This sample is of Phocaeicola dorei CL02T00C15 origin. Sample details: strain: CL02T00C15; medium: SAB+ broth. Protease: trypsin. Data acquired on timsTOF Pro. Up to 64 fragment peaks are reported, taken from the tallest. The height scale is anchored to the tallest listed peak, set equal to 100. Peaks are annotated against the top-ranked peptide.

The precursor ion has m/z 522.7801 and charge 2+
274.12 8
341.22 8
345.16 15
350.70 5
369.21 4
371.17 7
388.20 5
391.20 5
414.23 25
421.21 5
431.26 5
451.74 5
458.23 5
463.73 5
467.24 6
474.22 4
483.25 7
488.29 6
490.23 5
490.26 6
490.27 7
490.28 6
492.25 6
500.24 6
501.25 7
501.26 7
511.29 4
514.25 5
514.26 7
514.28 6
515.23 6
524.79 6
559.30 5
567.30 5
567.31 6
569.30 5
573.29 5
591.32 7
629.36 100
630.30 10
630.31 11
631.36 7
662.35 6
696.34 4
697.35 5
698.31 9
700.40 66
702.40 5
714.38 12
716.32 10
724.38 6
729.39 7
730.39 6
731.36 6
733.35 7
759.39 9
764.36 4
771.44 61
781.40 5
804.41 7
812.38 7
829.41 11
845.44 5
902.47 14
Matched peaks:
  431.26 y(4)
  629.36 y(6)
  700.40 y(7)
  350.70 y(7)++
  771.44 y(8)
  902.47 y(9)
  451.74 y(9)++
  274.12 b(3)
  345.16 b(4)
  514.26 prec-NH3++
  369.21 internal PTAV
  371.17 internal MAAP
  483.25 internal PTAVN
What it could be:
1. AAMAAPTAVNK, 99%
PTMs: none | Molecular formula: C44H77N13O14S | Monoisotopic mass: 1043.5434 Da | Error: +2.2 ppm | Explained intensity: 47% | Neutral mass: 1043.546 Da | Order not shown by the fragments: P6-T7, A8-K11